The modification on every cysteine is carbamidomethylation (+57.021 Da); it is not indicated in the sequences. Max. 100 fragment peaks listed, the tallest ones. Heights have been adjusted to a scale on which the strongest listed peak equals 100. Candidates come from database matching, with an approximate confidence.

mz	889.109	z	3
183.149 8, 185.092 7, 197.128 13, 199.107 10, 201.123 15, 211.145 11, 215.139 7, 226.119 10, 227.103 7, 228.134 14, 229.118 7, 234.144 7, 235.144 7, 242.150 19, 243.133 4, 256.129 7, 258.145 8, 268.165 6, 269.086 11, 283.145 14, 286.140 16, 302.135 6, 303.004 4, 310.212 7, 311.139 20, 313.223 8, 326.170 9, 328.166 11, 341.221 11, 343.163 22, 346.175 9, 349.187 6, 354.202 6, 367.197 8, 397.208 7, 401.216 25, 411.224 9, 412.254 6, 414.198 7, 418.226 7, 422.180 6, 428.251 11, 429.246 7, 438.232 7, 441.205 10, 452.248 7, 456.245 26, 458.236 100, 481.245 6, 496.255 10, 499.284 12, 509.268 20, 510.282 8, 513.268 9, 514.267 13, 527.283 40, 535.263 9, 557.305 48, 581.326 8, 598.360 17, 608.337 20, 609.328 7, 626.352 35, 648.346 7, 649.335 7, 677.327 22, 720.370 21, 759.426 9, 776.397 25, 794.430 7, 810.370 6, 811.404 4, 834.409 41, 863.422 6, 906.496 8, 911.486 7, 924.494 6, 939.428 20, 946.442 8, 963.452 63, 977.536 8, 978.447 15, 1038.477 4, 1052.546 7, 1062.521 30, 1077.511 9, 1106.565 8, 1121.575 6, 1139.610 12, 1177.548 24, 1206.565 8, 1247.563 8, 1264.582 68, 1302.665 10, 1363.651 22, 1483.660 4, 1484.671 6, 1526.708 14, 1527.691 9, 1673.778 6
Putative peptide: DGLGLAVPAPTFYVSDVENYVGPER 0.99
Modified residues: none | Intensity explained: 68% | Bonds covered: 17 of 24 | Organism: Homo sapiens | Neutral mass: 2664.305 Da
Annotated peaks:
458.236: y4
1264.582: y11
963.452: y8
557.305: y5
834.409: y7
527.283: b6
626.352: b7
1062.521: y9
456.245: b5
401.216: y3
1177.548: y10
343.163: b4
677.327: internal-PAPTFY
1363.651: y12
720.370: y6
608.337: b7-H2O
311.139: internal-FY
509.268: b6-H2O
242.150: internal-GLA
598.360: a7
286.140: b3
201.123: internal-VE-CO
1526.708: y13
283.145: internal-FY-CO
228.134: internal-GLG
197.128: internal-VP
514.267: internal-PAPTF
499.284: a6
1139.610: b12
341.221: internal-GLGL
428.251: a5
328.166: internal-PTF-H2O
441.205: y4-NH3
199.107: internal-PT
1302.665: b13
346.175: internal-PTF
258.145: a3
367.197: internal-PAPT
1247.563: y11-NH3
229.118: internal-VE
227.103: internal-PE
438.232: b5-H2O
302.135: internal-VSD
268.165: internal-AVP
1673.778: y14

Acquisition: Sample source (organism): Homo sapiens. Proteins were proteolysed with trypsin. Fragmentation used: HCD.